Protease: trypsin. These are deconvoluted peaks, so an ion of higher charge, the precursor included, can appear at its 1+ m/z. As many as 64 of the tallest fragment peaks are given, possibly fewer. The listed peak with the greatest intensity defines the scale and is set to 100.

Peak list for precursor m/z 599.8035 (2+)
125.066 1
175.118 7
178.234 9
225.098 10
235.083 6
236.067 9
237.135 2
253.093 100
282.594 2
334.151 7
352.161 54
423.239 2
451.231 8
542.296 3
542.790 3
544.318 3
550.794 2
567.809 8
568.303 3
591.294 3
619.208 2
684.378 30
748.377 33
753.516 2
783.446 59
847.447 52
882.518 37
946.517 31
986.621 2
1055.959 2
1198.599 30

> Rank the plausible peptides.
DHVVGM[Oxidation]GNVVR (99%)

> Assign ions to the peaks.
175.12 y1, 225.10 a2, 235.08 b2-H2O, 237.14 int HV, 253.09 b2, 334.15 b3-H2O, 352.16 b3, 423.24 a4, 451.23 b4, 542.30 y10++, 544.32 y5, 591.29 p-NH3++, 684.38 y7-CH4SO, 748.38 y7, 783.45 y8-CH4SO, 847.45 y8, 882.52 y9-CH4SO, 946.52 y9, 1198.60 p

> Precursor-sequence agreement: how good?
Theoretical m/z 599.8035; mass error 0.0 ppm.

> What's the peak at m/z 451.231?
At m/z 451.231: b4, corresponding to the first 4 residues (DHVV), charge 1+.

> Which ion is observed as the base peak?
mz=253.093; ion=b2; description=the first 2 residues (DH), charge 1+